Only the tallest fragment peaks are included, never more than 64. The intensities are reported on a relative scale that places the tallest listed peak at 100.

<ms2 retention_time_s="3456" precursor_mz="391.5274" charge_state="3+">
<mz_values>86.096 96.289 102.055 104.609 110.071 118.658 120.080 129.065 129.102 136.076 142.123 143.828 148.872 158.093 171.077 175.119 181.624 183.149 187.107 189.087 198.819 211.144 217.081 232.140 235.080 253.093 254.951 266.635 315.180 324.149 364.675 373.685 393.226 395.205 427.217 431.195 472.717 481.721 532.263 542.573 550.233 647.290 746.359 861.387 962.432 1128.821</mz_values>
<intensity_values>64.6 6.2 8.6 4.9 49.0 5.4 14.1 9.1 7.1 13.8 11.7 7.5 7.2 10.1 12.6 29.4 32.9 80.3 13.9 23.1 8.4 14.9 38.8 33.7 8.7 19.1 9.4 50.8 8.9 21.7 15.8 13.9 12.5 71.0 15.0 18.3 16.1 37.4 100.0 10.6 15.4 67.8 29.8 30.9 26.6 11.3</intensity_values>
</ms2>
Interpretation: PITDVDHYGR
Certainty: 0.99
Alternative assignments: -
PTMs: none | Monoisotopic mass: 1171.5622 Da | Precursor mass error: -1.5 ppm | Bond coverage: 8 of 9 | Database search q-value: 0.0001 | Observed mass: 1171.560 Da | Peptide ends: one end was not made by the enzyme | Order taken from the database: P1-I2
Assigned peaks: 86.096 immonium L/I, 110.071 immonium H, 136.076 immonium Y, 158.093 y1-17, 175.119 y1, 183.149 a2, 189.087 internal-TD-28, 211.144 b2, 217.081 internal-TD, 232.140 y2, 253.093 internal-DH, 266.635 y4^2, 324.149 y5^2, 364.675 y6-18^2, 373.685 y6^2, 395.205 y3, 427.217 b4, 431.195 y7^2, 472.717 y8-18^2, 481.721 y8^2, 532.263 y4, 647.290 y5, 746.359 y6, 861.387 y7, 962.432 y8

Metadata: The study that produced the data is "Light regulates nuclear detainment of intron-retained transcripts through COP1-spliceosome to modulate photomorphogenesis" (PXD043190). The sample was taken from Arabidopsis thaliana. Sample conditions: genotype: DCS3 overexpression (HA tag); treatment: immunoprecipitation bait DCS3 (HA tag). Proteins were digested with trypsin. Which instrument and fragmentation? Orbitrap Fusion and HCD.